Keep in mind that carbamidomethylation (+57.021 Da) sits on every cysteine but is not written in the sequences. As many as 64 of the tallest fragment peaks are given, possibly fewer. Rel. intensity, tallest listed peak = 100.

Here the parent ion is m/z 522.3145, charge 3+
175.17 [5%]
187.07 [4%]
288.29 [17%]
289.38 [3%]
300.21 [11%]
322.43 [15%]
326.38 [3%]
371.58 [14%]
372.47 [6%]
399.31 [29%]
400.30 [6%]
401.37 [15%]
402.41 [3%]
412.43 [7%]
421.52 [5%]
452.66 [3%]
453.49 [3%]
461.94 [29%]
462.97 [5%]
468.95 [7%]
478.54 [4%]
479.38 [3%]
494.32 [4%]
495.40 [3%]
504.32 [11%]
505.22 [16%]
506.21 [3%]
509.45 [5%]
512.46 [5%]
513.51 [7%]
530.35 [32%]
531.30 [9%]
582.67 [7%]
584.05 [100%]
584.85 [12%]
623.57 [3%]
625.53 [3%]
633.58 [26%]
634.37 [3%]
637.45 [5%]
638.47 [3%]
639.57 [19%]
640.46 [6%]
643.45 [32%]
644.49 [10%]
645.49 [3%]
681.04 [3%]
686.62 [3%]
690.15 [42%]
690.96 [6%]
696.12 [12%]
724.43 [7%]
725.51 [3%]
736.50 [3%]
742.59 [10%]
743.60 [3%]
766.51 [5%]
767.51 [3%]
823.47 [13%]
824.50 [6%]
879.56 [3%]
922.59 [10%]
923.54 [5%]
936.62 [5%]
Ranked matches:
1) GELVPLDVVLELLR - 0.99
Molecular formula: C72H125N17O21
Error: -1.2 ppm
Share of listed intensity explained: 72%
Bonds covered: 10 of 13
Precursor neutral mass: 1563.922 Da
Residues whose order the peaks leave open: G1-E2, P5-D7
Explained peaks: 175.17 is y(1) | 288.29 is y(2) | 401.37 is y(3) | 530.35 is y(4) | 643.45 is y(5) | 322.43 is y(5)^2 | 742.59 is y(6) | 421.52 is y(7)^2 | 584.05 is y(10)^2 | 633.58 is y(11)^2 | 690.15 is y(12)^2 | 187.07 is b(2) | 300.21 is b(3) | 399.31 is b(4) | 724.43 is b(7) | 823.47 is b(8) | 922.59 is b(9) | 461.94 is b(9)^2 | 639.57 is b(12)^2 | 696.12 is b(13)^2 | 512.46 is y(4)-H2O | 400.30 is b(4) 13C | 402.41 is y(3) 13C | 531.30 is y(4) 13C | 644.49 is y(5) 13C | 743.60 is y(6) 13C | 824.50 is b(8) 13C | 923.54 is b(9) 13C

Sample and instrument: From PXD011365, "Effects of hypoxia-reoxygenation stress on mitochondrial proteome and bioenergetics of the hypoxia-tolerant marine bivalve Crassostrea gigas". Taxonomy: Magallana gigas. Recorded for this sample: material: gill mitochondria; extract: phosphoprotein-enriched mitochondrial proteins. Digestion was done with trypsin. Low-resolution MS/MS; allow 0.5 m/z on fragment masses.